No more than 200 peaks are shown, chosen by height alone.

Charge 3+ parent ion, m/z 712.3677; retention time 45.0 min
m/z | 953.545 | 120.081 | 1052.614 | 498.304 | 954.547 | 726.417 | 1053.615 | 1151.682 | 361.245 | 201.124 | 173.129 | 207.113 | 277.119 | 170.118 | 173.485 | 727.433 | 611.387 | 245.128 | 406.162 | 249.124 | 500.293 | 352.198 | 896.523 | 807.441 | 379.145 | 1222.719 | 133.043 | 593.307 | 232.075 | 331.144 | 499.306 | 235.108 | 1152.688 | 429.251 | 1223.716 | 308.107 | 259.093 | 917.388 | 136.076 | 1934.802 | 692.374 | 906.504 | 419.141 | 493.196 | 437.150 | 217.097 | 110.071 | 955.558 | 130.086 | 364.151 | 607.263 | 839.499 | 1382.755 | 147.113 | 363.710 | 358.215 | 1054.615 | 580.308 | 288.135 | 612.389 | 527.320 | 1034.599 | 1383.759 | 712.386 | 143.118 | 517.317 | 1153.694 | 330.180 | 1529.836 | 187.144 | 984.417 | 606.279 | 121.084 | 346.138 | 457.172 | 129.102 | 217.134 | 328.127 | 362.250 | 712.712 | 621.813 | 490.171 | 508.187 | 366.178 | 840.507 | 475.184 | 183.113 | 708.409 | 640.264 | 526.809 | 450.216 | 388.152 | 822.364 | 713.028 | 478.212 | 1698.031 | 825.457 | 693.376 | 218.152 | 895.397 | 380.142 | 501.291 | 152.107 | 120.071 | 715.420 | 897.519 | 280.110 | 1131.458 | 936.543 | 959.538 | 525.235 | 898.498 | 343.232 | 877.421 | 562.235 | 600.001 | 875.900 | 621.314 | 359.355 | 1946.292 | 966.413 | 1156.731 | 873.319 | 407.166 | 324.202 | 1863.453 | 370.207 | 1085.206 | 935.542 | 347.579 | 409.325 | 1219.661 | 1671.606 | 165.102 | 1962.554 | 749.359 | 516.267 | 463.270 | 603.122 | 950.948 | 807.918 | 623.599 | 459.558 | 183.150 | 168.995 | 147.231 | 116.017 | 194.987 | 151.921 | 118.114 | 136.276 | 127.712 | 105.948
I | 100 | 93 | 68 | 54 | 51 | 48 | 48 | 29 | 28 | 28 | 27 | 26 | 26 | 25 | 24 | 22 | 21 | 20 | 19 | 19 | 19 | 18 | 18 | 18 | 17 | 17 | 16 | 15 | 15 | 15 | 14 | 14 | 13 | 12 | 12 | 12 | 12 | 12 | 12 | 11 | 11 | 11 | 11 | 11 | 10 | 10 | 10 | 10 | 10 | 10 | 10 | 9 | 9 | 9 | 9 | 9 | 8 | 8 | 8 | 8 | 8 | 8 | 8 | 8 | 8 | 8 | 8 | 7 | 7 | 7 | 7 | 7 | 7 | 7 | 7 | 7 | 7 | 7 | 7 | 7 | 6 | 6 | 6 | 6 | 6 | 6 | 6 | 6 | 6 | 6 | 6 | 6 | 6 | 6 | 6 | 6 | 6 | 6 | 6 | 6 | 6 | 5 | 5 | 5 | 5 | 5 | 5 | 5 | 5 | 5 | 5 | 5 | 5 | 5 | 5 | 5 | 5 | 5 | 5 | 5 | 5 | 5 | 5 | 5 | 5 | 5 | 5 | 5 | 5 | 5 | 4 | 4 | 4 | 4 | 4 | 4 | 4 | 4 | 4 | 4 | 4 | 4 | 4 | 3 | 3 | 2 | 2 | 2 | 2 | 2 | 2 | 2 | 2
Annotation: 147.11: y_1 +K | 361.25: y_2 +K(hib) | 498.30: y_3 +H | 611.39: y_4 +I | 726.42: y_5 +D | 363.71: y_5^2 | 839.50: y_6 +L | 896.52: y_7 +G | 953.55: y_8 +G | 1052.61: y_9 +V | 526.81: y_9^2 | 1151.68: y_10 +V | 1222.72: y_11 +A | 1382.76: y_12 +C(cam) | 1529.84: y_13 +F | 201.12: b_2 +IS | 606.28: b_5 +FEE | 984.42: b_8 +FC(cam)A | 129.10: y_1-18 | 130.09: y_1-17 | 343.23: y_2-18 | 708.41: y_5-18 | 935.54: y_8-18 | 1034.60: y_9-18 | 183.11: b_2-18 | 330.18: b_3-18 | 966.41: b_8-18 | 173.13: a_2 | 207.11: internal SF-28 | 217.10: internal SF-18 | 232.08: internal C(cam)A | 235.11: internal SF | 249.12: internal FE-28 | 259.09: internal EE | 277.12: internal FE | 308.11: internal FC(cam) | 324.20: internal HK(hib)-28 | 331.14: internal C(cam)AV | 346.14: internal SFE-18 | 352.20: internal HK(hib) | 364.15: internal SFE | 366.18: internal DIH | 379.15: internal FC(cam)A | 388.15: internal FEE-18 | 406.16: internal FEE | 419.14: internal EFC(cam)-18 | 437.15: internal EFC(cam) | 478.21: internal FC(cam)AV | 493.20: internal SFEE | 508.19: internal EFC(cam)A | 580.31: internal DIHK(hib) | 110.07: immonium H | 120.08: immonium F | 133.04: immonium C(cam) | 121.08: immonium F isotope | 362.25: y_2 isotope | 407.17: internal FEE isotope | 499.31: y_3 isotope | 612.39: y_4 isotope | 840.51: y_6 isotope | 897.52: y_7 isotope | 936.54: y_8-18 isotope | 954.55: y_8 isotope | 955.56: y_8 2nd isotope | 1053.62: y_9 isotope | 1054.62: y_9 2nd isotope | 1152.69: y_10 isotope | 1153.69: y_10 2nd isotope | 1223.72: y_11 isotope | 1383.76: y_12 isotope
Putative peptide: ISFEEFC(cam)AVVGGLDIHK(hib)K - 90%
Elemental formula: C97H151N23O29S | Calculated mass: 2134.0769 Da | Explained intensity: 68% | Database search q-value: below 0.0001 | Source protein: Calcineurin subunit B type 1 (Ppp3r1, Q63810) | Organism: Mus musculus | Observed mass: 2134.081 Da | Order not fixed by the main ion series: I1-S2, F3-E5

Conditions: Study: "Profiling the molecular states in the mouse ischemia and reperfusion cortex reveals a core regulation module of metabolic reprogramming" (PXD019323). Sample species: Mus musculus. The enzyme used for digestion was trypsin. Run on Q Exactive Plus, fragmented with HCD.